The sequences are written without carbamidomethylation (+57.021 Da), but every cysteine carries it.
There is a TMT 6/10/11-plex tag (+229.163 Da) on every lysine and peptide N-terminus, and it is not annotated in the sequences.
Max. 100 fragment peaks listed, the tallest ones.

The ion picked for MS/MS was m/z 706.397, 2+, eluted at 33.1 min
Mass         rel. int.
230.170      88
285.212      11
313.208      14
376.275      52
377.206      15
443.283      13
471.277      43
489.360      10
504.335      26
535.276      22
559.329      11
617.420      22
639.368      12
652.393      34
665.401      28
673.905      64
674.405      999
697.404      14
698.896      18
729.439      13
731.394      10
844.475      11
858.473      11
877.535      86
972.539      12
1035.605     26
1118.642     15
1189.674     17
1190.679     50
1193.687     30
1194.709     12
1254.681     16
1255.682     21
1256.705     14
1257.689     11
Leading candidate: M[Oxidation]GTPYLQK - fairly high
Molecular formula: C58[13C]8H108N12[15N]2O17S | Calculated mass: 1410.7947 Da | Backbone bonds with an ion: 5 of 7 | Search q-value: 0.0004 | From protein: Dynamin-1 (Dnm1, P39053) | Protein's organism: Mus musculus | Measured neutral mass: 1410.779 Da | Stretches of unproven order: G2-T3, P4-Y5
Assignments: y(1) 376.275 | y(2) 504.335 | y(3) 617.420 | y(5) 877.535 | y(7) 1035.605 | b(1) 377.206 | b(3) 535.276 | b(3)-CH4SO 471.277 | b(5)-CH4SO 731.394 | b(6)-CH4SO 844.475 | b(7)-CH4SO 972.539 | parent-CH4SO²⁺ 674.405 | parent-H2O²⁺ 697.404 | cleaved tag 230.170

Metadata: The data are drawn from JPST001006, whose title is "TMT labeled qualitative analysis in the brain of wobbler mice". The sample material stems from Mus musculus. Proteolysis: trypsin. For these measurements the instrument was Q Exactive.